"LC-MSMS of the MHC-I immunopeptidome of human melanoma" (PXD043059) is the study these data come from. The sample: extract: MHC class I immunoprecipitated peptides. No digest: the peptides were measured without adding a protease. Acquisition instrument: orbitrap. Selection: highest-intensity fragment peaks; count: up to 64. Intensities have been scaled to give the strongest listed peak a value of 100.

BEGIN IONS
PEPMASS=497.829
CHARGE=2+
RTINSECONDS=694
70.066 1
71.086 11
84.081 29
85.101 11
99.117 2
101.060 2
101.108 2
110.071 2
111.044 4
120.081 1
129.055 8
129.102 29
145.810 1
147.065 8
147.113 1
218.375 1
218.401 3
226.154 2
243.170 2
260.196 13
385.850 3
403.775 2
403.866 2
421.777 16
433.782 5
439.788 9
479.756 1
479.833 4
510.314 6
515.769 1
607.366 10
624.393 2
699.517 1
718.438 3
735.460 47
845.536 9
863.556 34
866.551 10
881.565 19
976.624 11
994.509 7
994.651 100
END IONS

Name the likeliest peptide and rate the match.
KPRQPKKL
Confidence in the match: secure

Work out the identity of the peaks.
y2: 260.196
y7: 866.551
y7²⁺: 433.782
b2: 226.154
b4: 510.314
b5: 607.366
b6: 735.460
b7: 863.556
y2-NH3: 243.170
b6-NH3: 718.438
a1: 101.108
prec: 994.651
P immonium: 70.066
K-NH3 immonium: 84.081

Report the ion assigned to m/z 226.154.
The peak at m/z 226.154 is b2: the first 2 residues (KP), charge 1+.

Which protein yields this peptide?
Ubiquitin carboxyl-terminal hydrolase 7 (USP7, Q93009), residues 869 to 876.

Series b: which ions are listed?
b2, b4, b5, b6 and b7.